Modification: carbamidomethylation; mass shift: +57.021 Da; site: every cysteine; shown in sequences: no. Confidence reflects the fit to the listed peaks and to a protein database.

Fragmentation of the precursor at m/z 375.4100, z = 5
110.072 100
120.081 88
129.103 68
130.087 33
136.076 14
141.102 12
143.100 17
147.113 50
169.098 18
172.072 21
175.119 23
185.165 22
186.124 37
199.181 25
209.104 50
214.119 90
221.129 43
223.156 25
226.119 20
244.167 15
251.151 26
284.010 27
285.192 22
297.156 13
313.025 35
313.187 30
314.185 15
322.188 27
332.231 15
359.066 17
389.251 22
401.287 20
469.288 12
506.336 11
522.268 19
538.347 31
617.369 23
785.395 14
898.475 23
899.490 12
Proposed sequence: GGVVAGNVAHILDSNHGKK
How sure: 90%
Mods: none
Molecular formula: C80H133N27O25
Theoretical neutral mass: 1871.9966 Da
Precursor error: +9.1 ppm
Bond coverage: 7 of 18
Residues whose order the peaks leave open: G1-V3, A5-I11, D13-N15, G17-K18
Annotated peaks: 110.072 -> imm. H; 129.103 -> y1-H2O; 130.087 -> y1-NH3; 147.113 -> y1; 186.124 -> a3; 214.119 -> b3; 285.192 -> a4; 313.187 -> b4; 322.188 -> internal-AHI; 332.231 -> y3; 469.288 -> y4; 785.395 -> y7; 898.475 -> y8; 899.490 -> y18-H2O++

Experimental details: Taxonomy: Homo sapiens. The digestion used trypsin. MS2 fragmentation method: HCD.